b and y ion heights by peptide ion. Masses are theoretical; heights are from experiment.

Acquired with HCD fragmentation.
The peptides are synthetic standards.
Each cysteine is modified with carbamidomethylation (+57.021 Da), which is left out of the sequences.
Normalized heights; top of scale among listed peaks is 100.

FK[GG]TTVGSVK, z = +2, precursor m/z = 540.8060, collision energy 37
#1 147.1128 31 "y1"
#2 246.1812 11 "y2"
#3 333.2133 7 "y3"
#4 390.2347 26 "y4"
#5 467.2718 3 "y8 2+"
#6 489.3031 17 "y5"
#7 491.2613 8 "b3"
#8 590.3508 25 "y6"
#9 691.3985 100 "y7"
#10 748.3988 4 "b6"
#11 933.5364 17 "y8"

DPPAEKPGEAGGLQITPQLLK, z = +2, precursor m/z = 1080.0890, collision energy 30
#1 213.0870 2 "b2"
#2 260.1969 2 "y2"
#3 310.1397 2 "b3"
#4 373.2809 2 "y3"
#5 381.1768 4 "b4"
#6 510.2195 9 "b5"
#7 598.3923 17 "y5"
#8 638.3144 3 "b6"
#9 699.4399 6 "y6"
#10 812.5240 2 "y7"
#11 825.4828 4 "y16 2+"
#12 893.9521 1 "b18 2+"
#13 925.5227 2 "y18 2+"
#14 940.5826 1 "y8"
#15 950.4942 1 "b19 2+"
#16 974.0491 6 "y19 2+"
#17 1022.5755 100 "y20 2+"
#18 1167.7096 2 "y11"
#19 1238.7467 2 "y12"
#20 1460.7380 1 "b15"
#21 1521.8635 18 "y15"
#22 1561.7856 2 "b16"
#23 1649.9585 1 "y16"

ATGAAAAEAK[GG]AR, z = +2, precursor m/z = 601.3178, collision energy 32
#1 173.0921 10 "b2"
#2 175.1190 5 "y1"
#3 230.1135 18 "b3"
#4 246.1561 7 "y2"
#5 301.1506 25 "b4"
#6 372.1878 18 "b5"
#7 380.2090 3 "y6 2+"
#8 415.7276 3 "y7 2+"
#9 443.2249 12 "b6"
#10 451.2462 5 "y8 2+"
#11 486.7647 2 "y9 2+"
#12 488.2939 12 "y3"
#13 514.2620 5 "b7"
#14 515.2755 5 "y10 2+"
#15 559.3311 33 "y4"
#16 565.7993 4 "y11 2+"
#17 643.3046 1 "b8"
#18 688.3737 52 "y5"
#19 759.4108 100 "y6"
#20 830.4479 100 "y7"
#21 901.4850 75 "y8"
#22 972.5221 9 "y9"
#23 1029.5436 35 "y10"

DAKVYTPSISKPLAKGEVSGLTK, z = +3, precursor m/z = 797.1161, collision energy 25
#1 147.1128 4 "y1"
#2 187.0713 2 "b2"
#3 248.1605 8 "y2"
#4 315.1663 21 "b3"
#5 414.2347 56 "b4"
#6 505.2980 2 "y5"
#7 577.2980 17 "b5"
#8 600.3533 19 "y12 2+"
#9 604.3665 1 "y6"
#10 664.4008 4 "y13 2+"
#11 678.3457 17 "b6"
#12 707.9169 4 "y14 2+"
#13 790.4305 12 "y8"
#14 800.4589 7 "b15 2+"
#15 807.9749 2 "y16 2+"
#16 856.5013 71 "y17 2+"
#17 893.4909 3 "b17 2+"
#18 907.0251 39 "y18 2+"
#19 918.5255 6 "y9"
#20 975.5146 5 "b9"
#21 988.5568 100 "y19 2+"
#22 989.5626 25 "y10"
#23 1038.0909 56 "y20 2+"
#24 1062.5466 5 "b10"
#25 1071.5939 4 "b21 2+"
#26 1102.6466 2 "y11"
#27 1122.1177 3 "b22 2+"
#28 1190.6416 3 "b11"
#29 1199.6995 20 "y12"

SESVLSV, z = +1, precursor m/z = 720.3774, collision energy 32
#1 205.1183 25 "y2"
#2 217.0819 73 "b2"
#3 304.1139 100 "b3"
#4 318.2024 16 "y3"
#5 403.1823 45 "b4"
#6 417.2708 2 "y4"
#7 504.3028 2 "y5"
#8 516.2664 13 "b5"
#9 603.2985 4 "b6"

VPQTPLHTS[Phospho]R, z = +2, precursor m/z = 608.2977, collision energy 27
#1 175.1190 9 "y1"
#2 197.1284 27 "b2"
#3 325.1870 17 "b3"
#4 426.2347 42 "b4"
#5 558.7635 100 "y9 2+"
#6 580.2239 7 "y4"
#7 636.3715 7 "b6"
#8 773.4304 7 "b7"
#9 790.3607 57 "y6"
#10 891.4084 19 "y7"
#11 1019.4670 5 "y8"

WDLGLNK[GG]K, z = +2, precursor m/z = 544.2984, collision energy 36
#1 147.1128 15 "y1"
#2 302.1135 68 "b2"
#3 389.2507 56 "y2"
#4 393.7452 2 "y6 2+"
#5 415.1976 3 "b3"
#6 503.2936 55 "y3"
#7 616.3777 35 "y4"
#8 673.3992 100 "y5"
#9 786.4832 81 "y6"
#10 901.5101 53 "y7"

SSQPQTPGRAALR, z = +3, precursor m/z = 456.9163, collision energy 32
#1 175.0713 3 "b2"
#2 175.1190 5 "y1"
#3 370.7299 8 "y7 2+"
#4 421.2538 6 "y8 2+"
#5 485.2831 7 "y9 2+"
#6 533.8094 100 "y10 2+"
#7 597.8387 8 "y11 2+"

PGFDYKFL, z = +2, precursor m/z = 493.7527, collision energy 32
#1 132.1019 14 "y1"
#2 155.0815 69 "b2"
#3 279.1703 54 "y2"
#4 302.1499 21 "b3"
#5 343.1814 3 "y5 2+"
#6 354.6712 4 "b6 2+"
#7 407.2653 27 "y3"
#8 417.1768 100 "b4"
#9 428.2054 25 "b7 2+"
#10 570.3286 18 "y4"
#11 580.2402 37 "b5"
#12 685.3555 8 "y5"
#13 708.3351 36 "b6"
#14 832.4240 6 "y6"
#15 855.4036 4 "b7"
#16 889.4454 25 "y7"

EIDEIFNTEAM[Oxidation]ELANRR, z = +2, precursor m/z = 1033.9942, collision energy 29
#1 175.1190 16 "y1"
#2 243.1339 4 "b2"
#3 358.1609 7 "b3"
#4 487.2035 21 "b4"
#5 516.3001 4 "y4"
#6 600.2875 9 "b5"
#7 629.3842 12 "y5"
#8 660.8199 4 "y11 2+"
#9 734.3541 4 "y12 2+"
#10 747.3560 5 "b6"
#11 790.8961 20 "y13 2+"
#12 855.4174 100 "y14 2+"
#13 912.9309 5 "y15 2+"
#14 969.4729 23 "y16 2+"
#15 976.4993 11 "y8"
#16 1467.7009 4 "y12"
#17 1892.8695 5 "b16"

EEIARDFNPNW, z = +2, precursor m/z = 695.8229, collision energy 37
#1 205.0972 11 "y1"
#2 259.0925 23 "b2"
#3 319.1401 13 "y2"
#4 372.1765 3 "b3"
#5 416.1928 20 "y3"
#6 443.2137 1 "b4"
#7 488.2302 2 "b8 2+"
#8 536.7565 3 "b9 2+"
#9 599.3148 8 "b5"
#10 714.3417 23 "b6"
#11 861.4101 14 "b7"
#12 975.4531 100 "b8"
#13 1019.4694 6 "y8"
#14 1072.5059 3 "b9"
#15 1132.5535 5 "y9"
#16 1186.5487 14 "b10"

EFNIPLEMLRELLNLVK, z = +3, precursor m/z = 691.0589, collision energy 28
#1 147.1128 2 "y1"
#2 246.1812 2 "y2"
#3 277.1183 4 "b2"
#4 391.1612 9 "b3"
#5 504.2453 2 "b4"
#6 614.8759 1 "y10 2+"
#7 679.3972 3 "y11 2+"
#8 735.9393 4 "y12 2+"
#9 784.4656 100 "y13 2+"
#10 841.0077 6 "y14 2+"
#11 898.0291 11 "y15 2+"